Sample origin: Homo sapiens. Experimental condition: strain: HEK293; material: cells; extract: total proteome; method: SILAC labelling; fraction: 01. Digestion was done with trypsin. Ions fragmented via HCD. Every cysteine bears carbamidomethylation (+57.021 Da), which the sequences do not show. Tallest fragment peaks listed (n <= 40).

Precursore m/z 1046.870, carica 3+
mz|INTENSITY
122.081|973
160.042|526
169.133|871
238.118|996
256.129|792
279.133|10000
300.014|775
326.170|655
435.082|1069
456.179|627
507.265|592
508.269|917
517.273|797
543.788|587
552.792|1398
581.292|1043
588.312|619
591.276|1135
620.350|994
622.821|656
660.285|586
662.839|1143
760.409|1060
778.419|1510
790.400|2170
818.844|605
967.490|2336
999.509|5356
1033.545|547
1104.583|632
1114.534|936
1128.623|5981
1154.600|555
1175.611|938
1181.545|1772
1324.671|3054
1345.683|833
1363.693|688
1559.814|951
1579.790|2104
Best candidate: AQAVHISAPSAAASTPVPSAPIDPQAQLEADK
P(correct): 0.90
Mods: none
Intensity explained: 53%
Cleavages seen: 11 of 31
Protein match: Homeobox protein PKNOX2 (PKNOX2, Q96KN3)
Species: Homo sapiens
Measured neutral mass: 3137.588 Da
Residues the ladder does not order: A1-H5, S7-A8, P9-A11, S14-T15, P16-V17, P18-A20, P21-I22, P24-K32
Ion assignments: internal SAP-H2O 238.118 | internal SAP 256.129 | internal PID 326.170 | b(5) 507.265 | b(11)-H2O++ 508.269 | b(11)++ 517.273 | b(12)-H2O++ 543.788 | b(12)++ 552.792 | internal PSAPID 581.292 | b(13)++ 588.312 | b(6) 620.350 | b(14)-H2O++ 622.821 | y(12)++ 662.839 | b(8)-H2O 760.409 | b(8) 778.419 | y(15)++ 790.400 | y(9) 999.509 | b(11) 1033.545 | b(12) 1104.583 | y(10) 1114.534 | b(13) 1175.611 | y(12) 1324.671 | b(15)-H2O 1345.683 | b(15) 1363.693 | b(17) 1559.814 | y(15) 1579.790